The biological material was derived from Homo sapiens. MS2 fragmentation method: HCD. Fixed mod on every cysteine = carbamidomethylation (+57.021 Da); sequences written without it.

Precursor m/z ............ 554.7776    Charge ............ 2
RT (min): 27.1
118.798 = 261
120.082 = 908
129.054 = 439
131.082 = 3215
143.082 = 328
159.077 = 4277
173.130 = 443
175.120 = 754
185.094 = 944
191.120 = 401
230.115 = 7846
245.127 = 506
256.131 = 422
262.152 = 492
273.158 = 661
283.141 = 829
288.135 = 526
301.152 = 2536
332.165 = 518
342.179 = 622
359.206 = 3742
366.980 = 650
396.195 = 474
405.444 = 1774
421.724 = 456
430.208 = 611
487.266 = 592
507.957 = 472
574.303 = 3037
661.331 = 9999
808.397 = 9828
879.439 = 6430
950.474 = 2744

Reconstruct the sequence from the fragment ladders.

Precursor (2+) at m/z 554.7776: neutral mass 1107.541 Da.

From a start of water plus a proton (19.018), the y ions read from the C-terminal end:
y1 175.120: +156.102 = R
y2 262.152: +87.032 = S
y3 359.206: +97.054 = P
y4 487.266: +128.060 = Q
y5 574.303: +87.037 = S
y6 661.331: +87.028 = S
y7 808.397: +147.066 = F
y8 879.439: +71.042 = A
y9 950.474: +71.035 = A
Last y -> MH+ (whole peptide): 158.07 = possibly A + S, or G + T

For the b series, read from the N-terminus and start from a proton (1.007):
b2 159.077: +158.070 = possibly A + S, or G + T
b3 230.115: +71.038 = A
b4 301.152: +71.037 = A

From these steps alone: [gap 158.070]AAFSSQPSR.

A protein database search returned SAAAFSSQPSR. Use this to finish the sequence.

SA weighs 158.069, for the gap of 158.070.
The whole peptide comes to 1107.531 Da, against 1107.541 measured.

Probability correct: 99%
Fragment matches: 120.082 Imm-F; 131.082 a2; 143.082 int. AA; 159.077 b2; 175.120 y1; 185.094 int. PS; 230.115 b3; 245.127 y2-17; 262.152 y2; 273.158 a4; 283.141 b4-18; 301.152 b4; 342.179 y3-17; 359.206 y3; 396.195 y7-17(2+); 430.208 b5-18; 487.266 y4; 574.303 y5; 661.331 y6; 808.397 y7; 879.439 y8; 950.474 y9